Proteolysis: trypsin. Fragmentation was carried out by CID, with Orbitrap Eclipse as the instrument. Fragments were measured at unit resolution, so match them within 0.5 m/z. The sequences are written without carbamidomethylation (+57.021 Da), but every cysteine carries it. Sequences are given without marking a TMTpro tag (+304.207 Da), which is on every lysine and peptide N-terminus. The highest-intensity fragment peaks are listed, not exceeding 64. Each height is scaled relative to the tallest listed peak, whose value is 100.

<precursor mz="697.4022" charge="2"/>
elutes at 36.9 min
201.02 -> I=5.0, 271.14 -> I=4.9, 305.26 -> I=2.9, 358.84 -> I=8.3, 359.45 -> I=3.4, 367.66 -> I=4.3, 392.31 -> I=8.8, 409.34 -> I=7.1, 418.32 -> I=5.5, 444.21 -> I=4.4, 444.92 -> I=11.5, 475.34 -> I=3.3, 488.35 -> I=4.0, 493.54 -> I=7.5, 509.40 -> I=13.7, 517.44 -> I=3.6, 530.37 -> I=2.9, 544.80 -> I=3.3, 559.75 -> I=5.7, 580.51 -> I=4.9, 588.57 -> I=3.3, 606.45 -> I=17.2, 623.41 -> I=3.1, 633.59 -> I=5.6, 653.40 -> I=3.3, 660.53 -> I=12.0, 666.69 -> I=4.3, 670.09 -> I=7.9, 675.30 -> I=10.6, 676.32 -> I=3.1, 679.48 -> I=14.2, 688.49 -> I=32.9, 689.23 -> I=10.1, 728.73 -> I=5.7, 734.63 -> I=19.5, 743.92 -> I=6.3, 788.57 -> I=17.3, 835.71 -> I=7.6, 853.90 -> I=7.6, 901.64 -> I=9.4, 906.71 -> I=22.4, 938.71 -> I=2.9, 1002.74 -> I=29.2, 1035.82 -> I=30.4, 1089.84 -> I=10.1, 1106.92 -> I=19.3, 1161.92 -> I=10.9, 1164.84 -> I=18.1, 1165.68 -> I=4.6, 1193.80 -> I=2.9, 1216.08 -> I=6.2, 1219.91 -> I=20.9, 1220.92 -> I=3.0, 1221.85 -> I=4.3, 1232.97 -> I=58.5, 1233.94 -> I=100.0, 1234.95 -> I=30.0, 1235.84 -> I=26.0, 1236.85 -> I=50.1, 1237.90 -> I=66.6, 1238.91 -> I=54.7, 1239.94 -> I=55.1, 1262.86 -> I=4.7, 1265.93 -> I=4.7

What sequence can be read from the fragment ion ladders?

The precursor is at m/z 697.4022, its charge is 2+, and its neutral mass is 1392.790 Da.

y ions read from the C-terminal end; the starting point is water plus a proton (19.018):
y? 359.45: +340.43 = residues not identified by this step
y? 488.35: +128.90 = E
y? 660.53: +172.18 = possibly A + T, or D + G (order not shown)
y? 788.57: +128.04 = Q
y? 901.64: +113.07 = L/I
y? 1002.74: +101.10 = T
From the last y ion up to MH+: 391.06 = S with the terminal +304.21

b series (read from the N-terminus; start 1.007, a proton):
b1 392.31: +391.30 = S with the terminal +304.21
b2 493.54: +101.23 = T
b3 606.45: +112.91 = L/I
b4 734.63: +128.18 = Q
b5 835.71: +101.08 = T
b6 906.71: +71.00 = A
b7 1035.82: +129.11 = E
b8 1106.92: +71.10 = A
b9 1219.91: +112.99 = L/I
Subtract the last b ion from the whole peptide (MH+, less water): 155.88 = R

STIQTAEALR matches; calculated mass 1392.790 Da. Caveat: nothing in these steps tells L from I.

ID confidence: near certain, 99%
Peak assignments: 359.45 y3, 392.31 b1, 475.34 b2-H2O, 488.35 y4, 493.54 b2, 588.57 b3-H2O, 606.45 b3, 660.53 y6, 688.49 p-H2O++, 734.63 b4, 788.57 y7, 835.71 b5, 901.64 y8, 906.71 b6, 1002.74 y9, 1035.82 b7, 1089.84 b8-NH3, 1106.92 b8, 1219.91 b9, 1220.92 b9 isotope